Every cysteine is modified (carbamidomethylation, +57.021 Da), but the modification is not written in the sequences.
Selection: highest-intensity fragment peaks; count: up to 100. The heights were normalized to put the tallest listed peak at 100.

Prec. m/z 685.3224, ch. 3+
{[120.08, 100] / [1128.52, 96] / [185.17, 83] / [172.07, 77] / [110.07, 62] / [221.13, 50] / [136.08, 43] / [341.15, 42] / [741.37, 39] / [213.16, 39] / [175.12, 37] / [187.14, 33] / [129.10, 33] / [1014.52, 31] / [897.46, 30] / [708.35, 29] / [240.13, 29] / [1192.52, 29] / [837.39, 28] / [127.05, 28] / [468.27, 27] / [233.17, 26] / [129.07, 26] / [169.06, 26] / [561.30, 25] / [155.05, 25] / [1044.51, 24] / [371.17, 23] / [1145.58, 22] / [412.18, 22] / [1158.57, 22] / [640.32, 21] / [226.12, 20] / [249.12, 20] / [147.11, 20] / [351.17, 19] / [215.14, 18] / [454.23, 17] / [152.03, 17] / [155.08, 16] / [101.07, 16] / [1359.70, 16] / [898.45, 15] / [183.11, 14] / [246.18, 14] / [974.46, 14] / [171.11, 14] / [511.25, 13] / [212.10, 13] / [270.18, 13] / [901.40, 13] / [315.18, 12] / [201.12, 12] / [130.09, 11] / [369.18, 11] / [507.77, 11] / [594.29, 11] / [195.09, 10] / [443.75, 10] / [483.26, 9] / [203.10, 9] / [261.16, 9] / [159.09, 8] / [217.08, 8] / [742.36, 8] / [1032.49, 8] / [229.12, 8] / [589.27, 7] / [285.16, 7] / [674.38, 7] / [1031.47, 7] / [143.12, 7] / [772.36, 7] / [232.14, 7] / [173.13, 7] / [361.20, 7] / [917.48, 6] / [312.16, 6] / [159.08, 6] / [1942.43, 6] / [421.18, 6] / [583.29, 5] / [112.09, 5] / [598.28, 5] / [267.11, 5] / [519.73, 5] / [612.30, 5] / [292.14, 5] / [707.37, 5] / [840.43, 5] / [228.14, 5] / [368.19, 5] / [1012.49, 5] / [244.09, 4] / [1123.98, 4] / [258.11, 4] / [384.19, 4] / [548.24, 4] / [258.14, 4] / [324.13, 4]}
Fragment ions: {"y1+ +R": 175.12, "y6+": 772.36, "y7+ +E": 901.40, "y8++ +H": 519.73, "y9++ +G": 548.24, "y10+ +P": 1192.52, "b2+ +GN": 172.07, "b3+ +I": 285.16, "y6-CH4SO+": 708.35, "y7-CH4SO+": 837.39, "y8-CH4SO+": 974.46, "y9-CH4SO+": 1031.47, "y10-CH4SO+": 1128.52, "b2-NH3+": 155.05, "b4-H2O+": 368.19, "b4-NH3+": 369.18, "b14-NH3++": 742.36, "GHE internal": 324.13, "PGHE internal": 421.18, "immonium H": 110.07, "immonium R-NH3": 112.09, "immonium F": 120.08}
Match: GNITFLDTPGHEAFTM[Oxidation]MR
Conf.: low
Close rivals: GNITFLDTPGHEAFTMM[Oxidation]R (low)
The peaks do not settle the modification site.
Measured neutral mass: 2052.945 Da
Probably mixed in: GQPGADAVTLTFGVTGDVHGR, 3+, precursor 685.68. Ions: y2+ 232.14, y4+ 468.27, y6+ 640.32, y7+ 741.37, y11+ 1145.58, y13+ 1359.70

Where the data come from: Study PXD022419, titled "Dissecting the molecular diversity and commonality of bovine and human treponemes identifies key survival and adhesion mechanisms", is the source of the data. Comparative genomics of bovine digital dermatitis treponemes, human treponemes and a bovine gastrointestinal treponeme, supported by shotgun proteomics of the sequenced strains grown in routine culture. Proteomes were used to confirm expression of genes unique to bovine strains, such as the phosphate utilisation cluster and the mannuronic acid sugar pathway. Digest: trypsin. Spectra were acquired on Q Exactive.